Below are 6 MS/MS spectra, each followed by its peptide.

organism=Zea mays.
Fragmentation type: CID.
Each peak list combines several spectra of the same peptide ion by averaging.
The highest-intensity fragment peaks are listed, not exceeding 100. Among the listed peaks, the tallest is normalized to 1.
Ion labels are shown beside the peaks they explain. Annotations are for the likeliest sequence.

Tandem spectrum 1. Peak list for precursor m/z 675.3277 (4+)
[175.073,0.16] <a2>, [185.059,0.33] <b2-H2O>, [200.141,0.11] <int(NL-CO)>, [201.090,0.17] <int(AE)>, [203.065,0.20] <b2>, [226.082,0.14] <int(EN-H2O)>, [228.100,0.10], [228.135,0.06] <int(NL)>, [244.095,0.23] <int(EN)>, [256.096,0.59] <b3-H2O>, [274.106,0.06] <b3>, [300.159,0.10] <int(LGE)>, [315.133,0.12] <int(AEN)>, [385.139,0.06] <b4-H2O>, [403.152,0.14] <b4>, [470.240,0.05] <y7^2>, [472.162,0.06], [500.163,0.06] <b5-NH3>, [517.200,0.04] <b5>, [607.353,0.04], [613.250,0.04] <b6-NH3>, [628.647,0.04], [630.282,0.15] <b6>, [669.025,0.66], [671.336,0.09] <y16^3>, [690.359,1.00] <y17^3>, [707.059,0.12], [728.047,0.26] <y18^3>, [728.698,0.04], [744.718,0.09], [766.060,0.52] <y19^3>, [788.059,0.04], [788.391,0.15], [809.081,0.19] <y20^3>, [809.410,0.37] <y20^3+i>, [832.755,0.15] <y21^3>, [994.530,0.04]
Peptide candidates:
  DSAENLGELLM[Oxidation]GDRIENSPYRFR (prob. 0.90)

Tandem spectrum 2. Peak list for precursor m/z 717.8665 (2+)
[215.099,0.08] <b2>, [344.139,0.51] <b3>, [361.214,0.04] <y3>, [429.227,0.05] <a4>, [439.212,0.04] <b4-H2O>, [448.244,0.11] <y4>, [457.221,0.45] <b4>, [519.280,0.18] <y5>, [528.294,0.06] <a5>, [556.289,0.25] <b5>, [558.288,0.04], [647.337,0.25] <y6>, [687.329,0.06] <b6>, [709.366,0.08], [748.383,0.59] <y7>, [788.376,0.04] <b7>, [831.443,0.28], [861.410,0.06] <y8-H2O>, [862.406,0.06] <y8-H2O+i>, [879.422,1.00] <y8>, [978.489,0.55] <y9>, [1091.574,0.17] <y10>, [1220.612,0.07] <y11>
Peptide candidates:
  DVELVMTQASVSR (prob. 0.99)

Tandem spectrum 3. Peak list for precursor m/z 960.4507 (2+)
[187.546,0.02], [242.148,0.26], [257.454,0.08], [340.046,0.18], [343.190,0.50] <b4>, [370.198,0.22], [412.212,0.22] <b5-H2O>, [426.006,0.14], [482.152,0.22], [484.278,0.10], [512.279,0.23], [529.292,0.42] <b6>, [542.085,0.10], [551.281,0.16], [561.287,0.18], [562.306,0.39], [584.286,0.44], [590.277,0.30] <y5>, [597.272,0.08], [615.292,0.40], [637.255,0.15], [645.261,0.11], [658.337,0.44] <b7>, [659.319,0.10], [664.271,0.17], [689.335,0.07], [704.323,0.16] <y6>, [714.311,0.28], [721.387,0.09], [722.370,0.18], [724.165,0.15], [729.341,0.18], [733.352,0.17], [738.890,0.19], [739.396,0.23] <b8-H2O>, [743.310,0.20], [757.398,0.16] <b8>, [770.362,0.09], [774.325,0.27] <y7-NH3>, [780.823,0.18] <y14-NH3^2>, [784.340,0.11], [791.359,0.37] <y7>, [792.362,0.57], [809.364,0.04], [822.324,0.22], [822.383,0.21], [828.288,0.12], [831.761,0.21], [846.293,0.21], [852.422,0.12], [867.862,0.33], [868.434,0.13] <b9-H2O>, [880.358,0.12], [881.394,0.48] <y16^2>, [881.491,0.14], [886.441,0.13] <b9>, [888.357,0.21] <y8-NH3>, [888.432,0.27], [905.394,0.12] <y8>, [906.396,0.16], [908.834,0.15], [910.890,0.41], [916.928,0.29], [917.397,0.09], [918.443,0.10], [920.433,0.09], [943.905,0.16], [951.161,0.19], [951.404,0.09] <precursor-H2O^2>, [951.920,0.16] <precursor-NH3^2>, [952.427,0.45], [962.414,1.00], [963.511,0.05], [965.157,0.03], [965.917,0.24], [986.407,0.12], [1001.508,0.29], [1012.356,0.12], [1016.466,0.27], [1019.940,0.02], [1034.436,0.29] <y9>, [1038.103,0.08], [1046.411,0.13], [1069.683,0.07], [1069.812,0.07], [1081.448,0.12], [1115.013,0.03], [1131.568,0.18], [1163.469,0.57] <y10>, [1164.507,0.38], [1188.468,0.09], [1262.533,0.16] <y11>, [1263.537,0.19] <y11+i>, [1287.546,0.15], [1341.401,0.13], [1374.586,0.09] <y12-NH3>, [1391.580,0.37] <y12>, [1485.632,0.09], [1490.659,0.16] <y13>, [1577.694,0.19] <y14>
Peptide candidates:
  ASIASVEVEENSNSQEAR (prob. 0.99)

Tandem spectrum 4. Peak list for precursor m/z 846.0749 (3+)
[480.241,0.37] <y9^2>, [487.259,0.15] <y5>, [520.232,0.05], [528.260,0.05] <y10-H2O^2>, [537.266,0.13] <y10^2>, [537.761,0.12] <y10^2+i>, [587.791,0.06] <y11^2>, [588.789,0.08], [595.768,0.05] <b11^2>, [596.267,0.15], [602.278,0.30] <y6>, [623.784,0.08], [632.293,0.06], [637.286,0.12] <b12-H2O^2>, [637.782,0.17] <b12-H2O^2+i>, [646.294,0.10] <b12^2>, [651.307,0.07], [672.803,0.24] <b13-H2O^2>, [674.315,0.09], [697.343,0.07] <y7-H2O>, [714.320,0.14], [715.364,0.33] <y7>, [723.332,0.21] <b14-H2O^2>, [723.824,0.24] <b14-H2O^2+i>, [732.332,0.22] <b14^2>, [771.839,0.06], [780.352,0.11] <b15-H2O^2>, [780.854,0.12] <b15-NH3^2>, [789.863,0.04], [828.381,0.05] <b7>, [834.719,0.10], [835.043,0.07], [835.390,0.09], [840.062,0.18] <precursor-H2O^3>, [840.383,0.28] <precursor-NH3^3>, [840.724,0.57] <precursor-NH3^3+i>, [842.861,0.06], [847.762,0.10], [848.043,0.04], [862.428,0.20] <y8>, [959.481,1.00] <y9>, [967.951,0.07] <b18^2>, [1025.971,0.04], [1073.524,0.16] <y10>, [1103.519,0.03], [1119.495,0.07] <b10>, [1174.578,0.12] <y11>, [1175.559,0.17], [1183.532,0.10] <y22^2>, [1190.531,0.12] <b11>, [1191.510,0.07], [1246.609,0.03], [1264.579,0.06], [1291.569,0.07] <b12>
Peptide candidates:
  AVYDEIHGYAATATNPFLDGSAPR (prob. 0.99)

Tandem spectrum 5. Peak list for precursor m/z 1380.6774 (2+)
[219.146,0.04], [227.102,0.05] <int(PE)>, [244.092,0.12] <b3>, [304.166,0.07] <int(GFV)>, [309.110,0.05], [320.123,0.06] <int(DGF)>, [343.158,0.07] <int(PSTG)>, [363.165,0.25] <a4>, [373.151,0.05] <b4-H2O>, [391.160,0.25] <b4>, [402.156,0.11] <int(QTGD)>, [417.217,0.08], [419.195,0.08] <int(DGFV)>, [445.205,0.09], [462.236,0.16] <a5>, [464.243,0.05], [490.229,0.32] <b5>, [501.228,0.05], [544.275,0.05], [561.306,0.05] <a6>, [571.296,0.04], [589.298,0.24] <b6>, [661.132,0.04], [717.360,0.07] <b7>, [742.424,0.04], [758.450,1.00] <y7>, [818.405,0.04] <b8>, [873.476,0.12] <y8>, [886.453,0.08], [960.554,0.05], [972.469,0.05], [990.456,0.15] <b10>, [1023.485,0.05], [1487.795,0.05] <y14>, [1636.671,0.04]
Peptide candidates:
  ADGFVVQTGDPEGPAEGFIDPSTGKIR (prob. 0.90)

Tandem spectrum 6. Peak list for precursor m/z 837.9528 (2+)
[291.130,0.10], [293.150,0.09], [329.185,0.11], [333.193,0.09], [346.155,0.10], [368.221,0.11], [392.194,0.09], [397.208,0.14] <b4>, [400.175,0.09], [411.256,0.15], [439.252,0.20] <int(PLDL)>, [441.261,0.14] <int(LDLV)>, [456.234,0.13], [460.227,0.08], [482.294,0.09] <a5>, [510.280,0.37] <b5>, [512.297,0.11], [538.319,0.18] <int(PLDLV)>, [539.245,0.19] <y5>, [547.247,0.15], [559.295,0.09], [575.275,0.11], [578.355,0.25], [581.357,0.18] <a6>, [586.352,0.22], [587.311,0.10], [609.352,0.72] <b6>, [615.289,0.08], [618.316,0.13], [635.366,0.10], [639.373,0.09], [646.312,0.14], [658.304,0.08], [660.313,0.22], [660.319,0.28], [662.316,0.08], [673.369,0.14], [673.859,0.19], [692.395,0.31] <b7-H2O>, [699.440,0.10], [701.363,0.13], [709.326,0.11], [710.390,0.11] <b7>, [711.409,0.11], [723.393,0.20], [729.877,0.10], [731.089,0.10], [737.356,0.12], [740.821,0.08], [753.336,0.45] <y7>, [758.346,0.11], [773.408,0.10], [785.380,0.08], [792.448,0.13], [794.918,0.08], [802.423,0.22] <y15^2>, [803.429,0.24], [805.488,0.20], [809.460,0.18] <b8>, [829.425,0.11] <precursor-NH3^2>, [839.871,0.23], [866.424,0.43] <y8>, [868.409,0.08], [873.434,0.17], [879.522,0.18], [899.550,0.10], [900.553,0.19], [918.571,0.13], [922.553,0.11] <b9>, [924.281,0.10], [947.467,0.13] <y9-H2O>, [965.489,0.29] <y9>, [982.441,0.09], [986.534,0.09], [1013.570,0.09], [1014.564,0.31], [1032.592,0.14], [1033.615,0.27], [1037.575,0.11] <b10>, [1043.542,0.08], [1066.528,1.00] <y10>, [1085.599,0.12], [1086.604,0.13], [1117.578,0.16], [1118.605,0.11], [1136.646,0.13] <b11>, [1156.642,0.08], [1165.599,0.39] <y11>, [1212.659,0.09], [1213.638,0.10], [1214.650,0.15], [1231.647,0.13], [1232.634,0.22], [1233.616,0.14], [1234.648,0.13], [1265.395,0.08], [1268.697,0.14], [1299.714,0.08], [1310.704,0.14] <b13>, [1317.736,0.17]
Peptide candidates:
  APLDLVTVLDVSSSMK (prob. 0.99)